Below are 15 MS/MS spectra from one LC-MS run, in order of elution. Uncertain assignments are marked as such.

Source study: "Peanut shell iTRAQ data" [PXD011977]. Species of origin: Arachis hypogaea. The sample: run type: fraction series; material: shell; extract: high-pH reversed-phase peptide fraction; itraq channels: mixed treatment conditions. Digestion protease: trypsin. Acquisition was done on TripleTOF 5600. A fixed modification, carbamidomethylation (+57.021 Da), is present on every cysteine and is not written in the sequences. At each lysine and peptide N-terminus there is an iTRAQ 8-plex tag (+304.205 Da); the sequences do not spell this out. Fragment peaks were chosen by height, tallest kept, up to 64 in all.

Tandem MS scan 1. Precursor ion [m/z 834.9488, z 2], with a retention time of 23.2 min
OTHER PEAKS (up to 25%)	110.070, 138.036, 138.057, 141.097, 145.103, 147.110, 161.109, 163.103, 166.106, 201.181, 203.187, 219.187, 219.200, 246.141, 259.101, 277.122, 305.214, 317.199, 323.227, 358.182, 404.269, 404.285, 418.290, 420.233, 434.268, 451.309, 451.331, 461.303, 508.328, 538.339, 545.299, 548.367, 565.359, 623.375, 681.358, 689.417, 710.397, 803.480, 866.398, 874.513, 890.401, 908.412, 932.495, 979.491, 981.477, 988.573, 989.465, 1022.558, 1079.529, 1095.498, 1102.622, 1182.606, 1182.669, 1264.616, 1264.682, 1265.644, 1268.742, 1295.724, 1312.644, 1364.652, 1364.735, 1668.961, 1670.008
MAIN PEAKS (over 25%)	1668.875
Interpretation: VGLDLGGGSGSFAAR selected as M+1
Confidence: 70%
What each peak is:
- b1, 404.29
- y11, 979.49
- cleaved tag, 305.21
- b4, 689.42
- y14, 1264.62
- y10, 866.40
- y3, 317.20
- b2, 461.30

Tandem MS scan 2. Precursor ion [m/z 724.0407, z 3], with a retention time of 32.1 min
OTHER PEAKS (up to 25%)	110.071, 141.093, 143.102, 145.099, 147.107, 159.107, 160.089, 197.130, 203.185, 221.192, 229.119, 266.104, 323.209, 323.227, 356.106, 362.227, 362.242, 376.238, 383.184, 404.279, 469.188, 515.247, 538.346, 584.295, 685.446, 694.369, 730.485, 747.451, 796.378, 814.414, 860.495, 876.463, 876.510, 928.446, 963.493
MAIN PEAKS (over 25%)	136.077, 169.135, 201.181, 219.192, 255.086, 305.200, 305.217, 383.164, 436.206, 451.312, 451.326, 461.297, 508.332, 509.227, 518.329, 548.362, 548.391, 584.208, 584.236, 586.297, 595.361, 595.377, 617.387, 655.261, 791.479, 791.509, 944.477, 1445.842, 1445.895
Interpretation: VNVLFM[Oxidation]QSDGGLAPENR selected as M+3
Confidence: 45%
What each peak is:
- b2, 518.33
- b3, 617.39
- y5, 586.30
- b4, 730.49
- b1, 404.28
- y4, 515.25
- y9, 928.45

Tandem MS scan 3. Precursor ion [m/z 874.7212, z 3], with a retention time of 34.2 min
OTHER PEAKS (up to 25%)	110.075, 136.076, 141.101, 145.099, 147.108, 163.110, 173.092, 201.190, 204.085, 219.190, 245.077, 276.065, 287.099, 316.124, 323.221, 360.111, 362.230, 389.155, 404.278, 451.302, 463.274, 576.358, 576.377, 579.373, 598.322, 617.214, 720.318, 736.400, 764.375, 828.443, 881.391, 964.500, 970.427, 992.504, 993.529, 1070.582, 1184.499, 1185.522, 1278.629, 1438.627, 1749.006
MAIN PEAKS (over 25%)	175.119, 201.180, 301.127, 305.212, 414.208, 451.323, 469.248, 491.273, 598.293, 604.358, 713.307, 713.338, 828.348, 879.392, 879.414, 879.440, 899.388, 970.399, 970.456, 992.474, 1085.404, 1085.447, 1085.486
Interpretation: GEICDIN[Deamidated]GNCVDAADDEFFR
Confidence: 55%
Next best: GEICDINGNCVDAADDEFFR selected as M+1 (20%); GEICDINGN[Deamidated]CVDAADDEFFR (10%)
What each peak is (best match):
- b5, 879.41
- b2, 491.27
- y9, 1085.45
- b3, 604.36
- y1, 175.12
- y7, 899.39
- y4, 598.29
- y5, 713.34
- cleaved tag, 305.21
- y6, 828.35
- y3, 469.25
- b6, 992.50
- a2, 463.27
- CD internal, 276.07
- b1, 362.23
- y10, 1184.50
- DE internal, 245.08
- b10, 1438.63
- y8, 970.43
- a6, 964.50
- a3, 576.36
- N[Deamidated]GN internal, 287.10
- y7-H2O, 881.39

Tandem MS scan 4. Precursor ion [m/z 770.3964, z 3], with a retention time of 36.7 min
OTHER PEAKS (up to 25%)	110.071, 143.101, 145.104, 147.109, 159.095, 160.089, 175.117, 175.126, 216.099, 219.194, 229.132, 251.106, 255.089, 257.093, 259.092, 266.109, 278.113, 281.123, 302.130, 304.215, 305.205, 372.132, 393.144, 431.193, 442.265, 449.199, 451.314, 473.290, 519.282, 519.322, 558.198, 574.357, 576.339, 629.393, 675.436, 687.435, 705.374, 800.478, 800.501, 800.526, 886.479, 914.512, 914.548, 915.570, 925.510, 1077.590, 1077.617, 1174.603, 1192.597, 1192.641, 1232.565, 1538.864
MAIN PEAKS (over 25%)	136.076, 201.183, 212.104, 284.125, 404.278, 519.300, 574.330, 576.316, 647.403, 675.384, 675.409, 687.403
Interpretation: VN[Deamidated]GVPNCADYNLLTNIAR
Confidence: 99%
What each peak is:
- y6, 687.40
- b1, 404.28
- imm(Y), 136.08
- b2, 519.30
- b4, 675.41
- a4, 647.40
- y5, 574.33
- b3, 576.34
- y2-NH3, 229.13
- y8, 914.55
- PNCAD internal, 558.20
- y1, 175.12
- y7, 800.50
- y10, 1192.64
- PNC internal, 372.13
- y4, 473.29
- y9, 1077.62
- DYN internal, 393.14
- b6, 886.48
- b9, 1232.57
- NLLT internal, 442.27
- y10-H2O, 1174.60

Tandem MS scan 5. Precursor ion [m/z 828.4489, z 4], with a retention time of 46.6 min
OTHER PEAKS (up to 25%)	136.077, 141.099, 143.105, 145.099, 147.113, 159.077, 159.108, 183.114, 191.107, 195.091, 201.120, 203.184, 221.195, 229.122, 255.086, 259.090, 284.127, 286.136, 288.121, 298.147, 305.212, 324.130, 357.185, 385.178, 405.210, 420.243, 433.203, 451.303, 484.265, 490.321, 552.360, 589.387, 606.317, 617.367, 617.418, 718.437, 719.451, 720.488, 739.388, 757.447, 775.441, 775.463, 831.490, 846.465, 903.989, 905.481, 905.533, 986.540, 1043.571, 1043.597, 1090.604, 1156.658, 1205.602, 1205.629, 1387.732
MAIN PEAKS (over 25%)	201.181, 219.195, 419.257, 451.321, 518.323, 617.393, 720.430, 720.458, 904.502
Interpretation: NVVTGEVSDLSVN[Deamidated]GLFFAIGHEPATK
Confidence: 90%
What each peak is:
- b6, 904.50
- b1, 419.26
- b2, 518.32
- b3, 617.39
- y4, 720.46
- y1, 451.32
- b9, 1205.63
- b5-H2O, 757.45
- cleaved tag, 305.21
- y7, 1043.57
- TGE internal, 288.12
- b5, 775.46
- y8, 1156.66
- a2, 490.32
- y2, 552.36
- y14++, 903.99
- y13++, 846.47
- a3, 589.39
- TG internal, 159.08
- GHE internal, 324.13
- b4, 718.44
- y6, 986.54
- y5-H2O, 831.49
- b11-H2O, 1387.73
- b8, 1090.60

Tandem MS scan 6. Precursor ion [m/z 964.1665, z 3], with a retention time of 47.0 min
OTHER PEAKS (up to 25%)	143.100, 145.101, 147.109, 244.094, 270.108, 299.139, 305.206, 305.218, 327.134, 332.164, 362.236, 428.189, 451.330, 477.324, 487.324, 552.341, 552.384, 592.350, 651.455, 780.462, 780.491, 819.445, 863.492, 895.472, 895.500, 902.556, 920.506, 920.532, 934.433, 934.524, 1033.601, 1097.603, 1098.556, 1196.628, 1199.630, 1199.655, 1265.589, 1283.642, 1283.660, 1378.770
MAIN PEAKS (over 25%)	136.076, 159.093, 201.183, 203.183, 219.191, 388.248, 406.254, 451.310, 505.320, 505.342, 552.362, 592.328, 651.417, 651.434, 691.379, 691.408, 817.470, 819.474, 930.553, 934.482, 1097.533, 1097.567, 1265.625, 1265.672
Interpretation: TWVQDYVSLYYASDN[Deamidated]EVTK
Confidence: 75%
Next best: TWVQDYVSLYYASDNEVTK selected as M+1 (25%)
What each peak is (best match):
- imm(Y), 136.08
- y1, 451.31
- b5, 934.48
- b1, 406.25
- y3, 651.43
- b6, 1097.57
- b3, 691.41
- b8-H2O, 1265.63
- y2, 552.36
- b4, 819.47
- imm(W), 159.09
- b2, 592.35
- b7, 1196.63
- b8, 1283.66
- y4, 780.49
- y5, 895.50

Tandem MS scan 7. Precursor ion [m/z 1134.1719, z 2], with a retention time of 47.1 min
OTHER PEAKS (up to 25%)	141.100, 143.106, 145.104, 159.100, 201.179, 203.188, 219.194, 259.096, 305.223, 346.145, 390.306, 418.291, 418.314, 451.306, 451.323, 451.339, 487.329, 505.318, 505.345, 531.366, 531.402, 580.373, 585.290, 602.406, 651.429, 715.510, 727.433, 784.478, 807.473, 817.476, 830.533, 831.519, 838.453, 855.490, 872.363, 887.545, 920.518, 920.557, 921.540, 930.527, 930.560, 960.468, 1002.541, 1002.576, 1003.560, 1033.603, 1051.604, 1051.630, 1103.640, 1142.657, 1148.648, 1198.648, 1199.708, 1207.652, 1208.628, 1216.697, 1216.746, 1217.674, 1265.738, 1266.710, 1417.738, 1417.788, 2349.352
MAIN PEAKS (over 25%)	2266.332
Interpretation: LLALDGN[Deamidated]TLPVQFEK
Confidence: 90%
What each peak is:
- b1, 418.29
- b3, 602.41
- y1, 451.32
- y6-H2O, 1033.60
- b7, 1002.58
- b5, 830.53
- y6, 1051.60
- b4, 715.51
- y8, 1265.74
- y3, 727.43
- b8, 1103.64
- y4-NH3, 838.45
- y4, 855.49
- b9, 1216.70
- a1, 390.31
- b6, 887.55

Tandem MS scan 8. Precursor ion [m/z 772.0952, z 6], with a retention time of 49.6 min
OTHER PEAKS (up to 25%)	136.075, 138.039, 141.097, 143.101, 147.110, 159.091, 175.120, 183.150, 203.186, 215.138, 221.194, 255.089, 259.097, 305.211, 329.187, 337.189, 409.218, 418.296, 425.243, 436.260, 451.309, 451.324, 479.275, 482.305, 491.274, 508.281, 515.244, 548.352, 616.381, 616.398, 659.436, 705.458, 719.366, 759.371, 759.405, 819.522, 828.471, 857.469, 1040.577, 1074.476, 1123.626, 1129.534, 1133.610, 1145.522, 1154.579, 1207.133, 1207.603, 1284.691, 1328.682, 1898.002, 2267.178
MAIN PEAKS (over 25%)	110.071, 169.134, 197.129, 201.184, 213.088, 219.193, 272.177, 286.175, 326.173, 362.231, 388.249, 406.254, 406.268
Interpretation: TPLPDIVTIHPPKEEEDYIRPPAAVLSSEIEVPVPVA selected as M+1
Confidence: 60%
What each peak is:
- y3, 286.18
- b1, 406.25
- imm(H), 110.07
- b3, 616.40
- imm(Y), 136.08
- b5, 828.47
- cleaved tag, 305.21
- y5, 482.31

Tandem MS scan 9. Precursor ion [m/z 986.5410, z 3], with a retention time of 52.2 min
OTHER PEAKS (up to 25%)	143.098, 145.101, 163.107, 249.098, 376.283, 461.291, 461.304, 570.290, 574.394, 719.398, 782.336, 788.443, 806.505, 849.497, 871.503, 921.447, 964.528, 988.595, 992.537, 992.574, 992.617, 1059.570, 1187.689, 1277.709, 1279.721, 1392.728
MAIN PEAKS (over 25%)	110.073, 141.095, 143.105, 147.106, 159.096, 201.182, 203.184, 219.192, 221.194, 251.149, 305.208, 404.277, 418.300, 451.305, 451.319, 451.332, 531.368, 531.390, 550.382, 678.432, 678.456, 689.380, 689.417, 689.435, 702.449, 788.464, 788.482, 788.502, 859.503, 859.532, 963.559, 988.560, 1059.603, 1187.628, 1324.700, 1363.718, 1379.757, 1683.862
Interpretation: LIGNFNVADDITPIKIDNFDN selected as M+1
Confidence: 80%
What each peak is:
- b1, 418.30
- b6, 963.56
- y9, 1379.76
- b4, 702.45
- b2, 531.39
- b10, 1363.72
- y11-H2O++, 788.44

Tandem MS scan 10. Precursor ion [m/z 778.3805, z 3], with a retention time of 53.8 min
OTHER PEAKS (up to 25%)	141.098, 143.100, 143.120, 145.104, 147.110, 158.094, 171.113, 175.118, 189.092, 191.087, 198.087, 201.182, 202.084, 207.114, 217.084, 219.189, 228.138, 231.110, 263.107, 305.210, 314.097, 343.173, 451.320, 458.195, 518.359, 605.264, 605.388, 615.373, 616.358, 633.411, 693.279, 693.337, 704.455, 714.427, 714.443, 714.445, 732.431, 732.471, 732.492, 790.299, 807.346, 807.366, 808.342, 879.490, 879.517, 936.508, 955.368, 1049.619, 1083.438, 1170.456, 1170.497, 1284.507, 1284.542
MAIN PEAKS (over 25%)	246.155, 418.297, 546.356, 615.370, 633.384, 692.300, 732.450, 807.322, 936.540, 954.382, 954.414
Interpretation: LQSVFGLNSEFDSFDD[Dehydrated]AR
Confidence: 85%
What each peak is:
- y6, 692.30
- b1, 418.30
- b6, 936.54
- b3, 633.38
- y8, 954.38
- b2, 546.36
- b4, 732.45
- y7, 807.32
- y2, 246.16
- b5, 879.52
- a4, 704.46
- y10, 1170.46
- b4-H2O, 714.45
- y3, 343.17
- cleaved tag, 305.21
- y9, 1083.44
- y5, 605.26
- y11, 1284.51
- y1, 175.12
- b7, 1049.62
- a3, 605.39
- y4, 458.20
- GL internal, 171.11
- b3-H2O, 615.37
- y1-NH3, 158.09
- b3-NH3, 616.36
- y7-NH3, 790.30
- a2, 518.36

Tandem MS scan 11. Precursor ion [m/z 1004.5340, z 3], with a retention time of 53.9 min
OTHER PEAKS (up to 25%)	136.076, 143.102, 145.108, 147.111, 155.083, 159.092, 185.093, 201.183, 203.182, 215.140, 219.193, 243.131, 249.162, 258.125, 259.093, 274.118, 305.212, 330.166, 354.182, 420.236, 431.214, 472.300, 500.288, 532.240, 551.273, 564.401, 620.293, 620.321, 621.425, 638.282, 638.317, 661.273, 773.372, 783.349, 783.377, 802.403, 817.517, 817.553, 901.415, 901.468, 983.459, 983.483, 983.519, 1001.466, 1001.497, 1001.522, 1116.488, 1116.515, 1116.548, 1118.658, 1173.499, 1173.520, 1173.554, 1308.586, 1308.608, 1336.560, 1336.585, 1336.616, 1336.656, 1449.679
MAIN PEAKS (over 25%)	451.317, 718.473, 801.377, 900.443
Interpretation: DMSYVTN[Deamidated]GYLETTLDWVPGIK
Confidence: 90%
What each peak is:
- y4, 718.47
- b5, 900.44
- y1, 451.32
- b4, 801.38
- imm(Y), 136.08
- b1, 420.24
- imm(W), 159.09
- b9, 1336.62
- b2, 551.27
- b8, 1173.55
- y3, 621.43
- b3, 638.32
- b7, 1116.52
- y5, 817.55
- y2, 564.40
- b10, 1449.68
- b6, 1001.50
- b4-H2O, 783.38
- PG internal, 155.08
- b3-H2O, 620.29
- cleaved tag, 305.21
- TTLD internal, 431.21
- TLD internal, 330.17
- TL internal, 215.14
- y7, 1118.66
- b6-H2O, 983.48
- a9, 1308.61

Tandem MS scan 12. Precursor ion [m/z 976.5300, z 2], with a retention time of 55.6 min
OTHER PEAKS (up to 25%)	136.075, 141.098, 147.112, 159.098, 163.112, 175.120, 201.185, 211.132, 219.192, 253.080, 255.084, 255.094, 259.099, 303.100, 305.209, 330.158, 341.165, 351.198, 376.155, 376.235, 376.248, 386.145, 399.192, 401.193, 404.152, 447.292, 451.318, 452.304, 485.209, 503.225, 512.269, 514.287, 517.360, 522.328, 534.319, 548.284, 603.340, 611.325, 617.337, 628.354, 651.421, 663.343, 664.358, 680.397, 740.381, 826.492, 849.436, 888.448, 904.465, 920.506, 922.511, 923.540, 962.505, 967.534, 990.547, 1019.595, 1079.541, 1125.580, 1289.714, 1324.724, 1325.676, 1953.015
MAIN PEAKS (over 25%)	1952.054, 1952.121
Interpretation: AASEWLYVVPWGLR selected as M+1
Confidence: 80%
What each peak is:
- b1, 376.25
- y5, 628.35
- b2, 447.29
- cleaved tag, 305.21
- b7, 1125.58
- imm(Y), 136.08
- y5-NH3, 611.33
- b3, 534.32
- y1, 175.12
- prec-NH3++, 967.53
- b5, 849.44
- y7, 826.49

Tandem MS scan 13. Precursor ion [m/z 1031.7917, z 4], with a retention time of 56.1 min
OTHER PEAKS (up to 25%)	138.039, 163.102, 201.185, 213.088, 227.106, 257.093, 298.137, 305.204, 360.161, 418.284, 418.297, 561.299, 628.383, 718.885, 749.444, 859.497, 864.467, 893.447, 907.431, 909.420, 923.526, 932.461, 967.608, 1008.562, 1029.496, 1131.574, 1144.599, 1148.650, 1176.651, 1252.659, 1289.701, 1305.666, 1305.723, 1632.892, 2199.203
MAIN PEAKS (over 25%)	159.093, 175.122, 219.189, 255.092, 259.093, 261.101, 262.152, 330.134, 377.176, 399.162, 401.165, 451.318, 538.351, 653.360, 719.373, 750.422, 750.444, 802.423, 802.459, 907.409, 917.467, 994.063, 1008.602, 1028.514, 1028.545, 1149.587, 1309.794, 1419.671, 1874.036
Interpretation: WADDDPKPVIQLPDFMGGIEFDPEIQALN[Deamidated]SR selected as M+1
Confidence: 85%
What each peak is:
- y2, 262.15
- y9, 1028.55
- y28+++, 1149.59
- b11, 1874.04
- b5, 907.41
- b12++, 994.06
- y12, 1419.67
- y1, 175.12
- y3, 377.18
- imm(W), 159.09
- b7++, 718.89
- b10-H2O++, 864.47
- b9, 1632.89
- b14, 2199.20
- y5, 561.30

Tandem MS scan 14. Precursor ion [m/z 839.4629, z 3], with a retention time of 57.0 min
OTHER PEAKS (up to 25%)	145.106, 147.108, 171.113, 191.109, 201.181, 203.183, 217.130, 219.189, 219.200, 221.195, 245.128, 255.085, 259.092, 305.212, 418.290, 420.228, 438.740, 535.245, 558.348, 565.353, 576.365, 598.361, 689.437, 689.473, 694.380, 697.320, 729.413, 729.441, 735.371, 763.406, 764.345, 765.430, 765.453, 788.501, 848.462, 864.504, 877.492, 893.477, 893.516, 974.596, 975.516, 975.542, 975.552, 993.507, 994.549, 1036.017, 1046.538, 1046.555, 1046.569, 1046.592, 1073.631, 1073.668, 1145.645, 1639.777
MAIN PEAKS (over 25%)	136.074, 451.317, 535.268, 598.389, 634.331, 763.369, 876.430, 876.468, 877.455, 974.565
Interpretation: IASLVADVFSN[Deamidated]TEVAENK
Confidence: 45%
Next best: IASLVADVFSNTEVAENK selected as M+1 (45%)
What each peak is (best match):
- y11-NH3++, 763.37
- y1, 451.32
- b4, 689.44
- y6-H2O, 975.54
- b7, 974.60
- b1, 418.29
- b5, 788.50
- cleaved tag, 305.21
- b3, 576.37
- y4, 765.43
- b8, 1073.67
- y2, 565.35
- y5, 864.50
- b3-H2O, 558.35
- y12-H2O, 1639.78

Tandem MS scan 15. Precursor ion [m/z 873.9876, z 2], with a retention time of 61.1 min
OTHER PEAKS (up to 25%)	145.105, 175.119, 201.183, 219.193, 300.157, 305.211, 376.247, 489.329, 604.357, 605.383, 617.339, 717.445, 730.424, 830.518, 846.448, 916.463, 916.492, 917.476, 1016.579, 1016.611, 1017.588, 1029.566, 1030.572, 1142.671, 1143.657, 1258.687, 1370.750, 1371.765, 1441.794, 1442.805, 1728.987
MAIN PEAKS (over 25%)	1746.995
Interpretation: ALDILADILQNSR selected as M+1
Confidence: 75%
What each peak is:
- b3, 604.36
- b1, 376.25
- y6, 730.42
- y12 isotope, 1371.77
- y9 isotope, 1030.57
- b4, 717.45
- b2, 489.33
- y8, 916.49
- b7 isotope, 1017.59
- y9, 1029.57
- y10, 1142.67
- b5, 830.52
- LAD internal, 300.16
- cleaved tag, 305.21
- b7, 1016.58
- y5, 617.34
- y1, 175.12
- y12, 1370.75